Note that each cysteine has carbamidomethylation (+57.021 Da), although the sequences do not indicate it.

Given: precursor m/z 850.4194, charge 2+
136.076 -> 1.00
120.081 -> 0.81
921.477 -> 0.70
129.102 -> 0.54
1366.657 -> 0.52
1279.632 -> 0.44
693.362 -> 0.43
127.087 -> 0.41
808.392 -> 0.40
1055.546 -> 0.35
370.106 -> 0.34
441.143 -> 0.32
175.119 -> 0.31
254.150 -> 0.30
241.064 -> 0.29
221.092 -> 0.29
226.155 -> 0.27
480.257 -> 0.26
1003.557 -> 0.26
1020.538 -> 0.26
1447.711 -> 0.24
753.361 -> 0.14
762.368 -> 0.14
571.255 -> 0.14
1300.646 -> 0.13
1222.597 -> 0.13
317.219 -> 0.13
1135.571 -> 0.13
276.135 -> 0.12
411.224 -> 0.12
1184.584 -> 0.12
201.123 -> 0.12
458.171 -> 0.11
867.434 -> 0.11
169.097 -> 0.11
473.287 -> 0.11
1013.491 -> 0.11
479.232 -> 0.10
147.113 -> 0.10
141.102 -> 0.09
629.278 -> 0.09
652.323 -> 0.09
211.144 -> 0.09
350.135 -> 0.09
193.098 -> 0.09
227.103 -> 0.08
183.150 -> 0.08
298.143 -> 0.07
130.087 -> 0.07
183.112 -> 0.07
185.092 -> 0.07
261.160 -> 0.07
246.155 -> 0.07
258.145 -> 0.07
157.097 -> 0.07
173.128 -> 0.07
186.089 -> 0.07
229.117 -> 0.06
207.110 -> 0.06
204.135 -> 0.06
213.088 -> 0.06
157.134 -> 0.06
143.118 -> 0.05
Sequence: YGLSGSDVLDNVAYAR (secure, 99%)
PTMs: none
Formula: C74H114N20O26
Theoretical neutral mass: 1698.8213 Da
Precursor mass error: +1.7 ppm
Intensity explained: 40%
Bonds covered: 12 of 15
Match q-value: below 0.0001
Protein match: DNA repair protein RAD51 homolog 1 (RAD51, Q06609)
Fragment ions: y1 = 175.119, y2 = 246.155, y4 = 480.257, y6 = 693.362, y7 = 808.392, y8 = 921.477, y9 = 1020.538, y10 = 1135.571, y11 = 1222.597, y12 = 1279.632, y13 = 1366.657, b2 = 221.092, a2 = 193.098, internal-GLS = 258.145, imm Y = 136.076

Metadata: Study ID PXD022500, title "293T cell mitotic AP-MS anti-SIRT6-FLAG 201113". Organism(s): Homo sapiens. Sample conditions: strain: HEK293T; material: cells; treatment: paclitaxel (mitotic arrest); time: mitosis; medium: DMEM with 10% fetal bovine serum; extract: anti-FLAG immunoprecipitation, in-gel digest. The digest was prepared with trypsin. Setup: Q Exactive HF, HCD.